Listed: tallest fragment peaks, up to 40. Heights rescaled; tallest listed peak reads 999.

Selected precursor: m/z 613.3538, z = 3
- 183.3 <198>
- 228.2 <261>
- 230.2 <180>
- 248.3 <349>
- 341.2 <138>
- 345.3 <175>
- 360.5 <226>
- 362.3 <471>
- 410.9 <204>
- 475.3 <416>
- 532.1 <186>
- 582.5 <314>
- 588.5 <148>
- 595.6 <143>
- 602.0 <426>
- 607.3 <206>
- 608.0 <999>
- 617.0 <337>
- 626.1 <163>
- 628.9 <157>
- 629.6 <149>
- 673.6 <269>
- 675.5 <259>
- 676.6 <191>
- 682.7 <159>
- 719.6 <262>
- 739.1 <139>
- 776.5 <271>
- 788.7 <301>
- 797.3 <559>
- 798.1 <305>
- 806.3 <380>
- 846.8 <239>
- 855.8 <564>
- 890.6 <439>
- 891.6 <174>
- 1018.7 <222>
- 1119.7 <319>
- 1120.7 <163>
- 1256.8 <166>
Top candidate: no reliable match

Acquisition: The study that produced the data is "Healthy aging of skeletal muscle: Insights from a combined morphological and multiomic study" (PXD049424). This one is from Homo sapiens. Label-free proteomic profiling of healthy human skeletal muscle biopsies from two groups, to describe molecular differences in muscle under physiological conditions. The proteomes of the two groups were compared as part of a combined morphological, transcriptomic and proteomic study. Conditions of this sample: material: skeletal muscle biopsy; clinical group: healthy (no neuromuscular disorder); extract: whole tissue protein lysate, tryptic digest. The enzyme used for digestion was trypsin. The peptide ions were fragmented by HCD; the mass spectrometer was Orbitrap Fusion Lumos. MS2 resolution: low (0.5 m/z tolerance).